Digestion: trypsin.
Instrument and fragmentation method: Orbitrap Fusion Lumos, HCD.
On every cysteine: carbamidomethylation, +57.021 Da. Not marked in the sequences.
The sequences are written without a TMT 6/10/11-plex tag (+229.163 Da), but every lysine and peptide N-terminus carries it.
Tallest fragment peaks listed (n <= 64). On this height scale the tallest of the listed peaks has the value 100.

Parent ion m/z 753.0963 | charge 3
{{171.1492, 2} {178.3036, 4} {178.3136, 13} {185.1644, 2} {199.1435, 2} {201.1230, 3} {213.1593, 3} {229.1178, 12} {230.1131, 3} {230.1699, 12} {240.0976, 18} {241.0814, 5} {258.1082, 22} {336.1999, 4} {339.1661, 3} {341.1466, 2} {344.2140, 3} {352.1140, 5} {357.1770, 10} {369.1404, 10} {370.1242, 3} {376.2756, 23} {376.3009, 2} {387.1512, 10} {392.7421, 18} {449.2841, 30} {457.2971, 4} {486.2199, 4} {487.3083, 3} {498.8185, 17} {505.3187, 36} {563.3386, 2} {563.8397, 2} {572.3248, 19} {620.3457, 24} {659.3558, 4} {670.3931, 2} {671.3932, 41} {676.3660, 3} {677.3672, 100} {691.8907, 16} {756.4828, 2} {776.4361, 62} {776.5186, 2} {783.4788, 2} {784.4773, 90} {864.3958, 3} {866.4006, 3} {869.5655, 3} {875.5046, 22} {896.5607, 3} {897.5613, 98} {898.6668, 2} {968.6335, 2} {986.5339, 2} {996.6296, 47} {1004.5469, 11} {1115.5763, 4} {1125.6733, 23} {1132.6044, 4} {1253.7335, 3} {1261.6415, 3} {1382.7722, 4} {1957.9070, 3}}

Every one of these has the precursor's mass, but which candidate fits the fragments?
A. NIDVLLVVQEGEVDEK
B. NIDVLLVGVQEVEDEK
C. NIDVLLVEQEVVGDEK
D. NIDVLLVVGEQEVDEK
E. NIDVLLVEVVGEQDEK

C (NIDVLLVEQEVVGDEK).

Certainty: 0.99
Peak annotations: internal VV-CO (171.1492), internal VL-CO (185.1644), internal VV (199.1435), internal ID-CO (201.1230), internal VL (213.1593), internal ID (229.1178), internal EQ-CO (230.1131), whole tag (230.1699), internal EQ-H2O (240.0976), internal EQ (258.1082), internal VEQ-H2O (339.1661), b1+ (344.2140), internal VEQ (357.1770), internal EQE-H2O (369.1404), y1+ (376.2756), internal EQE (387.1512), b2+ (457.2971), internal VEQE (486.2199), y2-H2O+ (487.3083), y2+ (505.3187), b3+ (572.3248), y3+ (620.3457), y4-H2O+ (659.3558), b4+ (671.3932), y4+ (677.3672), a5+ (756.4828), y5+ (776.4361), b5+ (784.4773), a6+ (869.5655), y6+ (875.5046), b6+ (897.5613), a7+ (968.6335), y7-H2O+ (986.5339), b7+ (996.6296), y7+ (1004.5469), y8-NH3+ (1115.5763), b8+ (1125.6733), y8+ (1132.6044), b9+ (1253.7335), y9+ (1261.6415), b10+ (1382.7722)